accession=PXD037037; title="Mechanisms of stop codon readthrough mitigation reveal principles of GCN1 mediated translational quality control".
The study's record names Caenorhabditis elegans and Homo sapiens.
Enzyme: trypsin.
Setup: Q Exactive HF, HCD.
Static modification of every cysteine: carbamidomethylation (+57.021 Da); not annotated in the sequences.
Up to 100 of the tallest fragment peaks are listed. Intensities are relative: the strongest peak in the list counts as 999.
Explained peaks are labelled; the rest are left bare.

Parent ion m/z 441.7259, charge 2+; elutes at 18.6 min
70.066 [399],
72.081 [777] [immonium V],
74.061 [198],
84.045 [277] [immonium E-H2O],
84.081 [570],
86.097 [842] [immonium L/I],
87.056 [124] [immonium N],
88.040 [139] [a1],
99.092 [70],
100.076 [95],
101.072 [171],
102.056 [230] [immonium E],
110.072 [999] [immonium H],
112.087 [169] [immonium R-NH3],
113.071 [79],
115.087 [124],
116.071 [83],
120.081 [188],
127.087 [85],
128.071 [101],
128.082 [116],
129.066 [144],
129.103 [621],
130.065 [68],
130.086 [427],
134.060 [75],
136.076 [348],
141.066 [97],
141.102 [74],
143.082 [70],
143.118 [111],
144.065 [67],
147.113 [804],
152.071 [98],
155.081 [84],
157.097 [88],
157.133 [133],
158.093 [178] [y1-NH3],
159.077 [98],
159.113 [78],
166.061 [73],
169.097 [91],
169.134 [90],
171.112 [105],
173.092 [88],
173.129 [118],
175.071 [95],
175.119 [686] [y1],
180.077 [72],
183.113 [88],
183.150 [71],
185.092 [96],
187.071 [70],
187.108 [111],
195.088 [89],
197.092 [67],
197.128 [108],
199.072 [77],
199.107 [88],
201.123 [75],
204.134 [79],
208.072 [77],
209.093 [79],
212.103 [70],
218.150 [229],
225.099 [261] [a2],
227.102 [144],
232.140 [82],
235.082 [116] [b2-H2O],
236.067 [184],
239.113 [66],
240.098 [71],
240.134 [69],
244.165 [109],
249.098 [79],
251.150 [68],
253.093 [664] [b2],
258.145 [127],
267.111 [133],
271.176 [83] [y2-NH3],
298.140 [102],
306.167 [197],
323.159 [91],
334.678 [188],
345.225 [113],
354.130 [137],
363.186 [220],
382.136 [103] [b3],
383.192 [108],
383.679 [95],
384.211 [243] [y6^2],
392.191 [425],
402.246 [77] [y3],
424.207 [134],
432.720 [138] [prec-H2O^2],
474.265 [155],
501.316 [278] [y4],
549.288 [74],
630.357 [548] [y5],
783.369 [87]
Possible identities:
* DHEVNIR (0.98)
Molecular formula: C36H59N13O13
Precursor mass error: +1.9 ppm
Intensity explained: 38%
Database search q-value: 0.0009
Protein: Condensin complex subunit capg-1 (capg-1, G5EFJ4)
Protein positions: 350-356
Protein's organism: Caenorhabditis elegans
Measured neutral mass: 881.437 Da